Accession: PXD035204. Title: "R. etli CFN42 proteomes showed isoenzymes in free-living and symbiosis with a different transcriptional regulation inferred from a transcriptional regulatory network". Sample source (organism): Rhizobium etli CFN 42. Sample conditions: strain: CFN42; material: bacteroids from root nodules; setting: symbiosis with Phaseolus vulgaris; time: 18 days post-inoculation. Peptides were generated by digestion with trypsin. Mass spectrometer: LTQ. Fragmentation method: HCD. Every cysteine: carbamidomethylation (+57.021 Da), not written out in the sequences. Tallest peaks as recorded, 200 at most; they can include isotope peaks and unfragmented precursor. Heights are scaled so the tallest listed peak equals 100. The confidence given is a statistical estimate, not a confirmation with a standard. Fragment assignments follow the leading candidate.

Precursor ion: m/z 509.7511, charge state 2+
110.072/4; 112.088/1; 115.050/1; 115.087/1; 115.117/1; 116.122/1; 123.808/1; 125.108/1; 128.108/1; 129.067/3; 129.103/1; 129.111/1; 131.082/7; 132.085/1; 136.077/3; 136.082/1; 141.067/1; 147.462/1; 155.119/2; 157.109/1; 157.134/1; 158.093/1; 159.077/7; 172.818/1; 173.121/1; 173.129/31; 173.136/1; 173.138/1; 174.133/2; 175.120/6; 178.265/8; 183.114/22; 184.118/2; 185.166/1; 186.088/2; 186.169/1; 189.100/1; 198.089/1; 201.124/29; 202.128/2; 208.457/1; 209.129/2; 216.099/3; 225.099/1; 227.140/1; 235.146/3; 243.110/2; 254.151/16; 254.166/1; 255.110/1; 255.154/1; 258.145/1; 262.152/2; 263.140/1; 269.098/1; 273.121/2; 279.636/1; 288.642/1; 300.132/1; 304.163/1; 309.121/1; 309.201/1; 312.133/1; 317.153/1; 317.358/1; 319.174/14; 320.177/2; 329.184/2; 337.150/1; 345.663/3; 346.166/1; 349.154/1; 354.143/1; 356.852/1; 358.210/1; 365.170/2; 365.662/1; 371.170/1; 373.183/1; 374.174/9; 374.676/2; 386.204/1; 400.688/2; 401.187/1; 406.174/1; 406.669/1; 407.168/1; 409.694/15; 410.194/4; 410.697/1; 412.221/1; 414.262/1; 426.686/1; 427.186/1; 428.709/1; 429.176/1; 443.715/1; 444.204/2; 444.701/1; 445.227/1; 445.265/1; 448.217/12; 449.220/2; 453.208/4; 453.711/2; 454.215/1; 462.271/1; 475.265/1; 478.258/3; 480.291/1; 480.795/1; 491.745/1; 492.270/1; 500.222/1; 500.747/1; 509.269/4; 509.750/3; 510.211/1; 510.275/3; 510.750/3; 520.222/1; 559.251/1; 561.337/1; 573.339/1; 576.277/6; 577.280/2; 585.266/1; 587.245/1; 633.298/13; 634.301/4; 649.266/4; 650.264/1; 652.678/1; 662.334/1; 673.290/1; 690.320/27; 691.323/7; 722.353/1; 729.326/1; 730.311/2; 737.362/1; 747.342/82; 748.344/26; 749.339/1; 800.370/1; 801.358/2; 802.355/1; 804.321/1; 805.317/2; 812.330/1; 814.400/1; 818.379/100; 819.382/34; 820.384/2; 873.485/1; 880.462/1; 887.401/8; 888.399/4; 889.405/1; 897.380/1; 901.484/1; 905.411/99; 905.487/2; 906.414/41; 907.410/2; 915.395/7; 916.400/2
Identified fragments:
  112.09 immonium R-NH3
  115.05 int(GG)
  129.07 int(AG)
  131.08 int(SA-CO)
  132.09 int(SA-CO)+i
  141.07 int(SA-H2O)
  157.11 y1-H2O
  158.09 y1-NH3
  159.08 int(SA)
  173.13 a2
  174.13 a2+i
  175.12 y1
  183.11 b2-H2O
  184.12 b2-H2O+i
  186.09 int(GQ)
  198.09 int(SAG-H2O)
  201.12 b2
  202.13 b2+i
  216.10 int(SAG)
  243.11 int(GGQ)
  254.15 b3-H2O
  255.15 b3-H2O+i
  262.15 y2
  273.12 int(SAGG)
  279.64 y5-H2O²⁺
  288.64 y5²⁺
  300.13 int(GGGQ)
  317.15 y6²⁺
  319.17 y3
  320.18 y3+i
  329.18 b4
  337.15 y7-NH3²⁺
  345.66 y7²⁺
  346.17 y7²⁺+i
  358.21 a5
  365.17 y8-H2O²⁺
  365.66 y8-NH3²⁺
  374.17 y8²⁺
  374.68 y8²⁺+i
  386.20 b5
  400.69 y9-H2O²⁺
  401.19 y9-H2O²⁺+i
  409.69 y9²⁺
  410.19 y9²⁺+i
  410.70 y9²⁺+2i
  444.20 y10-H2O²⁺
  444.70 y10-H2O²⁺+i
  448.22 y4
  449.22 y4+i
  453.21 y10²⁺
  453.71 y10²⁺+i
  454.22 y10²⁺+2i
  500.75 parent-H2O²⁺
  509.75 parent²⁺
  559.25 y5-NH3
  576.28 y5
  577.28 y5+i
  633.30 y6
  634.30 y6+i
  673.29 y7-NH3
  690.32 y7
  691.32 y7+i
  729.33 y8-H2O
  730.31 y8-NH3
  747.34 y8
  748.34 y8+i
  800.37 y9-H2O
  801.36 y9-NH3
  802.36 y9-NH3+i
  818.38 y9
  819.38 y9+i
  820.38 y9+2i
  887.40 y10-H2O
  888.40 y10-H2O+i
  889.41 y10-H2O+2i
  905.41 y10
  906.41 y10+i
  907.41 y10+2i
Call: ISAGGGQEGSR
Certainty: very high
Cleavages seen: 10 of 10
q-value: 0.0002
Protein: Outer membrane protein assembly factor BamA (omp1, Q2K8Y0)
Neutral mass: 1017.488 Da
Order not fixed by the main ion series: none